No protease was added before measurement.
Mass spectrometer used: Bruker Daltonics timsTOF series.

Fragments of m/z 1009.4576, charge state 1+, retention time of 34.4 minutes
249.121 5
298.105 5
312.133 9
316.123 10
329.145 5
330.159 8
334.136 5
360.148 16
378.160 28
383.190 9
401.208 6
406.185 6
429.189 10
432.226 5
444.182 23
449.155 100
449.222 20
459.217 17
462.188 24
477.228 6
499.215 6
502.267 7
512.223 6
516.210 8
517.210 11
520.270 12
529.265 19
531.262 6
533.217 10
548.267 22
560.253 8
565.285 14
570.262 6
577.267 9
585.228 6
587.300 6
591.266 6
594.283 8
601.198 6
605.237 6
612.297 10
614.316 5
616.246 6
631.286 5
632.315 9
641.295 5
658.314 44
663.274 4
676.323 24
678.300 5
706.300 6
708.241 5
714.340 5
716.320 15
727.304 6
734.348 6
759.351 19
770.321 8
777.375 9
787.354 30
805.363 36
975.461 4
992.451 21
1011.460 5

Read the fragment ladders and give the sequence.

The neutral mass calculated from the precursor m/z 1009.4576 and charge 1+ is 1008.450 Da.

y ions: C-terminus first, starting mass water plus a proton (19.018):
y2 334.136: +315.118 = maybe E + W; order not shown
y3 462.188: +128.052 = Q
y4 533.217: +71.029 = A
Delta mass, final y ion to intact peptide (MH+): 476.24 = a stretch that the mass alone does not identify

b ladder (N-terminus first), start = proton (1.007):
b(n) 378.160: +377.153 = a stretch that the mass alone does not identify
b(n) 477.228: +99.068 = V
b(n) 548.267: +71.039 = A
b(n) 676.323: +128.056 = Q
b(n) 805.363: +129.040 = E
Gap from the last b ion to MH+ - H2O: 186.08 = W

Result: <gap 377.153>VAQEW, incomplete where a mass is shown.

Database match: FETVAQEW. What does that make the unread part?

- FET: calculated 377.159, observed 377.153
Total: 1008.455 Da calculated, 1008.450 Da from the precursor.

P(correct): 0.99
Explained peaks: 249.121 [a2], 316.123 [y2-H2O], 329.145 [int AQE], 330.159 [int ETV], 334.136 [y2], 378.160 [b3], 444.182 [y3-H2O], 459.217 [b4-H2O], 462.188 [y3], 477.228 [b4], 516.210 [y4-NH3], 520.270 [a5], 533.217 [y4], 548.267 [b5], 658.314 [b6-H2O], 676.323 [b6], 716.320 [y6-NH3], 777.375 [a7], 787.354 [b7-H2O], 805.363 [b7]